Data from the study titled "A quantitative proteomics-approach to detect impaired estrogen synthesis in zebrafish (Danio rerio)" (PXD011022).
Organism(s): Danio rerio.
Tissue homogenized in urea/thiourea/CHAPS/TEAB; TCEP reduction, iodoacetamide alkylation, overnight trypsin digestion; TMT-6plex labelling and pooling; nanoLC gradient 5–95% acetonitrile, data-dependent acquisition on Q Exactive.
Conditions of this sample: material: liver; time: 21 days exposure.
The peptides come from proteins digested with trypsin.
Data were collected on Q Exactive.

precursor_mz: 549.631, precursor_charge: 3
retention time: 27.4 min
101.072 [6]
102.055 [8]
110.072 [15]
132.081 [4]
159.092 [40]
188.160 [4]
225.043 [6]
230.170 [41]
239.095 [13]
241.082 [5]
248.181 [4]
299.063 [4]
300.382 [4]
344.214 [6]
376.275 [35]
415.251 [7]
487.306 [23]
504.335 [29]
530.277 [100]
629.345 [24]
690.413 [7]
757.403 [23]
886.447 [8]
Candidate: (tmt)-NADVQEAWQK(tmt) (prob. 0.99)
Formula: C67[13C]8H117N17[15N]2O22; Calculated mass: 1645.8830 Da; Intensity explained: 86%; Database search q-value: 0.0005; Source protein: Hemoglobin subunit beta-1 (ba1, Q90486); Location: 125-134; Peptide ends: one end was not made by the enzyme
Labelled peaks:
m/z 530.277: b3+
m/z 230.170: tag ion
m/z 159.092: imm W
m/z 376.275: y1+
m/z 504.335: y2+
m/z 629.345: b4+
m/z 487.306: y2-NH3+
m/z 757.403: b5+
m/z 102.055: imm E
m/z 886.447: b6+
m/z 415.251: b2+
m/z 690.413: y3+
m/z 344.214: b1+
m/z 101.072: imm Q